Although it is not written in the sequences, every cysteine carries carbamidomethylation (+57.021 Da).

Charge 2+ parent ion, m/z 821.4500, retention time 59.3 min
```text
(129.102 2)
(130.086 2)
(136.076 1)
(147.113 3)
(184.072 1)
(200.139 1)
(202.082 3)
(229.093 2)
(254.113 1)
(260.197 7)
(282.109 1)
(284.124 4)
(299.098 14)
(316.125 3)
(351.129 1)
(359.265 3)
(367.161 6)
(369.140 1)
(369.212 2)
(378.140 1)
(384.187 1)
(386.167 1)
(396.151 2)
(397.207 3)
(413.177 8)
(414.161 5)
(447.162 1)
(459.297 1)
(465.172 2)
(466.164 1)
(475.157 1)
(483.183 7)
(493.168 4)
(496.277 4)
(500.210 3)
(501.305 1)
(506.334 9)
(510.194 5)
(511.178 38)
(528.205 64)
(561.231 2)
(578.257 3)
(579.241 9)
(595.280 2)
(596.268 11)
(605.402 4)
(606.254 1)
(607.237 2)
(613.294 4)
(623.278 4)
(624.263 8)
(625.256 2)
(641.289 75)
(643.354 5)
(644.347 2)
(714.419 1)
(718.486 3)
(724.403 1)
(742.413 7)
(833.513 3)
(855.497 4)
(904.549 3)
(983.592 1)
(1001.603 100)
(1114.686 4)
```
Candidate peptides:
#1 [Gln->pyro-Glu]-QTSNNIPADIVFVLK | very strong, 99%
Chemical formula: C75H120N18O23 | Calculated mass: 1640.8774 Da | Precursor error: +4.9 ppm | Matched intensity: 78% | Bond coverage: 11 of 14 | Protein match: DnaJ homolog subfamily B member 1 (DNAJB1, P25685) | Protein's organism: Homo sapiens | Measured neutral mass: 1640.885 Da
Peak labels: 147.113 y1, 260.197 y2, 359.265 y3, 506.334 y4, 605.402 y5, 718.486 y6, 833.513 y7, 904.549 y8, 1001.603 y9, 501.305 y9^2, 1114.686 y10, 414.161 b4, 528.205 b5, 641.289 b6, 129.102 y1-18, 130.086 y1-17, 983.592 y9-18, 282.109 b3-18, 396.151 b4-18, 510.194 b5-18, 511.178 b5-17, 623.278 b6-18, 624.263 b6-17, 386.167 a4, 500.210 a5, 613.294 a6, 184.072 internal-SN-18, 202.082 internal-SN, 229.093 internal-NN, 284.124 internal-PAD, 316.125 internal-SNN, 397.207 internal-IPAD, 459.297 internal-IVFV, 496.277 internal-PADIV

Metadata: Biological source: Homo sapiens. These are HCD spectra.